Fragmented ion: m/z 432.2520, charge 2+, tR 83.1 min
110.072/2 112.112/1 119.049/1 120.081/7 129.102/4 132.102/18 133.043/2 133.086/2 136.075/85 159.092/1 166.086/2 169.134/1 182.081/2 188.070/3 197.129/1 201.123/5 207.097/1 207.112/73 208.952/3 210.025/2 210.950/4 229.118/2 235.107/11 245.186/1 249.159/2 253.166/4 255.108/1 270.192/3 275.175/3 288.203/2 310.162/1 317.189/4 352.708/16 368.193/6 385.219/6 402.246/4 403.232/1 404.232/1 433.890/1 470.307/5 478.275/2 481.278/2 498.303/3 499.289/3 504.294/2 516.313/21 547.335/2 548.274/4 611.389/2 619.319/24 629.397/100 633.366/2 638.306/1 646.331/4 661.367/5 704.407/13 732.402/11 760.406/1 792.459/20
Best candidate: AYLRDLL
Posterior probability: 0.90
Also possible: AYIDRLL - 0.05
The evidence is split between these peptides.
Elemental formula: C40H66N10O11; Mass error: -2.1 ppm; Matched intensity: 78%; Protein match: Septin-9 (SEPTIN9, Q9UHD8); Organism: Homo sapiens; Residues the ladder does not order: none
Peak annotations for the leading candidate: 132.10: y1+, 245.19: y2+, 516.31: y4+, 629.40: y5+, 792.46: y6+, 235.11: b2+, 504.29: b4+, 619.32: b5+, 310.16: b5++, 732.40: b6+, 498.30: y4-H2O+, 499.29: y4-NH3+, 611.39: y5-H2O+, 207.11: a2+, 704.41: a6+, 201.12: internal-DL-CO, 229.12: internal-DL, 270.19: internal-LR, 385.22: internal-LRD, 136.08: immonium Y

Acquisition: The analysed material came from Homo sapiens. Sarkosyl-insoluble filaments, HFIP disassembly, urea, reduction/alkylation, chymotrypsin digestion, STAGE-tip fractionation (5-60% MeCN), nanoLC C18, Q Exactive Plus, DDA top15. Experimental condition: material: prefrontal cortex, sarkosyl-insoluble filament extract; clinical group: FTLD-TDP type C; extract: sarkosyl-insoluble, chymotrypsin digest; fraction: 4. The protease here was chymotrypsin. The instrument was Q Exactive Plus, and the fragmentation method was HCD.